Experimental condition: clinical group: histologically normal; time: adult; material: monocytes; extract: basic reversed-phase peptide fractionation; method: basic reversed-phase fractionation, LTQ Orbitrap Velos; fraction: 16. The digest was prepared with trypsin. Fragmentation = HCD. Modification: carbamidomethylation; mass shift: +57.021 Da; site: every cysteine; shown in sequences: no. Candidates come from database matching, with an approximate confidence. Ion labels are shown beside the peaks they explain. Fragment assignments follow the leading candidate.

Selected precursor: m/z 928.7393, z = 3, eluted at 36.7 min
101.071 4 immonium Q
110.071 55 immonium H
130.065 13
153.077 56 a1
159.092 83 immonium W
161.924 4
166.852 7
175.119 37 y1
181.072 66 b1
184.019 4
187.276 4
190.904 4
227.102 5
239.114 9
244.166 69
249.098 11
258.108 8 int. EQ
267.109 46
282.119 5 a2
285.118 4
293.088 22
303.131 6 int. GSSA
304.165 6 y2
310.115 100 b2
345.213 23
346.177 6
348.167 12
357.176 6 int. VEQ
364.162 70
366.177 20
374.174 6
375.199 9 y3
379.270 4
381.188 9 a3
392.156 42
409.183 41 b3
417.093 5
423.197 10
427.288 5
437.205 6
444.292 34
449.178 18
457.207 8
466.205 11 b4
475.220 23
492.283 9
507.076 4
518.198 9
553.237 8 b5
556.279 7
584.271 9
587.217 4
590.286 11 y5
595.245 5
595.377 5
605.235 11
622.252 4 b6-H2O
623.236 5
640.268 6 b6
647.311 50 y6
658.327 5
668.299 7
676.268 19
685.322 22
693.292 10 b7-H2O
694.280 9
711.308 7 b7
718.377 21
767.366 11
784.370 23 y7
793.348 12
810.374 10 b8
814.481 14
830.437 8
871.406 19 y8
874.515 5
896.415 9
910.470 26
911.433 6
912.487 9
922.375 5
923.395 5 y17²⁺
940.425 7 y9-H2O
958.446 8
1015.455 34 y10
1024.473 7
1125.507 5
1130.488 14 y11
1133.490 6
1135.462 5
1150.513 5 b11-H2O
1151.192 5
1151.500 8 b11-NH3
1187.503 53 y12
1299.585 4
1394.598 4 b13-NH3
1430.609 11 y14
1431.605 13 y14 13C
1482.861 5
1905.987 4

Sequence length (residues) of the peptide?
26 residues.

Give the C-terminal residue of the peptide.
Arginine (R)

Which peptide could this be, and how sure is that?
[Carbamyl]-HEVGSSAVEQTWGWGDGSSHGSQAER
Estimated probability: 99%

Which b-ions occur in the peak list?
b1, b2, b3, b4, b5, b6, b7 and b8.